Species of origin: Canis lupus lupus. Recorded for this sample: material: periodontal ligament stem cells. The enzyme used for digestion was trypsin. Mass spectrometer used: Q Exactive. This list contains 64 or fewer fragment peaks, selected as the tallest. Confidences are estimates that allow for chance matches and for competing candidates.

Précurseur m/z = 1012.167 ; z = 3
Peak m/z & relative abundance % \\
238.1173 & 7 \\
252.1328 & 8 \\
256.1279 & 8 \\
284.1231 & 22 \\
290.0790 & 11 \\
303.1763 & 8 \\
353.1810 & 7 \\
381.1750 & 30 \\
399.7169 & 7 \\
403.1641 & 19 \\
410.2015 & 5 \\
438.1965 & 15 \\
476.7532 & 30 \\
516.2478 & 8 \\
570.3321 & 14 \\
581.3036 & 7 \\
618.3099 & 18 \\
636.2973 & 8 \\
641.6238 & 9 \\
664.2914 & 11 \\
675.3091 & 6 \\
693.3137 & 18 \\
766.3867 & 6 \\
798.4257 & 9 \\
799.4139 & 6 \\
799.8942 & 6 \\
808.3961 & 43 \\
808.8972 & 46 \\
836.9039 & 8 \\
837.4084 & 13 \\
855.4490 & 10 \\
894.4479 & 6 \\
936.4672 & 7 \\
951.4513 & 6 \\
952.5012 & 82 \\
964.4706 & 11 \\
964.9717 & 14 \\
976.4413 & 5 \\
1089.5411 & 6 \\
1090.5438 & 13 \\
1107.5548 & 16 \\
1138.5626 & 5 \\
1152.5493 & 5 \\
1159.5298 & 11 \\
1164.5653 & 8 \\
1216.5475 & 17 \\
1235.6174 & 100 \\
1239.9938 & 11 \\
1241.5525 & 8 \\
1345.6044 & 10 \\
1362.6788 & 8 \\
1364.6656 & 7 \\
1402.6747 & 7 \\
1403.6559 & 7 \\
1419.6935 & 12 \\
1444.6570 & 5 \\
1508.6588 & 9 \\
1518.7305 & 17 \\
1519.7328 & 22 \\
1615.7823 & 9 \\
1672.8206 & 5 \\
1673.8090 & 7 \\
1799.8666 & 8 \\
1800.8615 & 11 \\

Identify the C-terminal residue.
That is arginine (R).

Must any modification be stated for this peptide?
No reportable modification.

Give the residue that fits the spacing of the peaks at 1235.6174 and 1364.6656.
That is a gap of 129.0482, so it matches glutamate (E) (residue mass 129.0426).

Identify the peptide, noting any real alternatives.
GPQGLQGQQGGVGPTGPPGEPGEPGPMGPIGAR [near certain, 99%]

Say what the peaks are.
- 238.1173: GPT-H2O internal
- 252.1328: GPP internal
- 256.1279: GPT internal
- 284.1231: PGE internal
- 303.1763: y3
- 353.1810: PTGP internal
- 381.1750: PPGE internal
- 399.7169: y8++
- 438.1965: PGEPG internal
- 476.7532: y10++
- 570.3321: y6
- 581.3036: b6
- 618.3099: y13++
- 766.3867: b8
- 798.4257: y8
- 799.8942: y17-NH3++
- 808.3961: y17++
- 808.8972: y17++ 13C
- 836.9039: y18++
- 837.4084: y18++ 13C
- 855.4490: y9
- 894.4479: b9
- 951.4513: b10
- 952.5012: y10
- 964.4706: y21++
- 964.9717: y21++ 13C
- 1089.5411: b12-H2O
- 1107.5548: b12
- 1138.5626: y12
- 1164.5653: b13
- 1235.6174: y13
- 1362.6788: b15
- 1364.6656: y14
- 1402.6747: b16-NH3
- 1403.6559: y15-H2O
- 1419.6935: b16
- 1518.7305: y16
- 1519.7328: y16 13C
- 1615.7823: y17
- 1672.8206: y18
- 1799.8666: b20
- 1800.8615: b20 13C

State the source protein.
Collagen type V alpha 2 chain (COL5A2, A0A8C0N620), residues 222 to 254.